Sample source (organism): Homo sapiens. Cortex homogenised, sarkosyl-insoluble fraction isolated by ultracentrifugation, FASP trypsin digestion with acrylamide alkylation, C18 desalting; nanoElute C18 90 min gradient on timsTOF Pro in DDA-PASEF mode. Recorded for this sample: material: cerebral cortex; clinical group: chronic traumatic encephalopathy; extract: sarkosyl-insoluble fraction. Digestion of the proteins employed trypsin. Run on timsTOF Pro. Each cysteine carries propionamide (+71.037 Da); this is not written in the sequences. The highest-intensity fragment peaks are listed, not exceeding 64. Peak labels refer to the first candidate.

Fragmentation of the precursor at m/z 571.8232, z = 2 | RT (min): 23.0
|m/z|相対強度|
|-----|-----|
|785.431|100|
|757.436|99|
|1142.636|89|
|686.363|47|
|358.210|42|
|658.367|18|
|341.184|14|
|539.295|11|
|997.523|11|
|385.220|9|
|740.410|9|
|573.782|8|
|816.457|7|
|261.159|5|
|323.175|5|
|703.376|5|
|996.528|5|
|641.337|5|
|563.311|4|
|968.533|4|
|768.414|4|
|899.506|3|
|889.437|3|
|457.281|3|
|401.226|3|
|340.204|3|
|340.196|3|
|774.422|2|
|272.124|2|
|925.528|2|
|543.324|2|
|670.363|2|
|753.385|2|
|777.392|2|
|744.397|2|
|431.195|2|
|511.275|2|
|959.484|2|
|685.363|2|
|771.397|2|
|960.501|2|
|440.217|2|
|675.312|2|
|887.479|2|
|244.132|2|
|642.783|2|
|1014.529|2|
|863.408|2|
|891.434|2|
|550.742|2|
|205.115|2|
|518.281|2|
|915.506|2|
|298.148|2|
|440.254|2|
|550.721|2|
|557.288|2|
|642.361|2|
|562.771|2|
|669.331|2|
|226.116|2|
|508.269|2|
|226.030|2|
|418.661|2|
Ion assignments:
- y2, 261.159
- y3, 358.210
- y4, 457.281
- b3, 385.220
- b5, 539.295
- b6, 686.363
- b7, 785.431
- b9, 996.528
- y2-NH3, 244.132
- y3-NH3, 341.184
- y4-NH3, 440.254
- b6-NH3, 669.331
- a6, 658.367
- a7, 757.436
- a9, 968.533
- precursor-NH3²⁺, 563.311
- precursor, 1142.636
- int(EPGF), 431.195
Top hit: RVEPGFVPNK [99%]
Calculated monoisotopic mass: 1141.6244 Da; Mass error: +6.5 ppm; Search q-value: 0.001; Species: Homo sapiens; Measured neutral mass: 1141.632 Da; Residues whose order the peaks leave open: R1-E3, P4-G5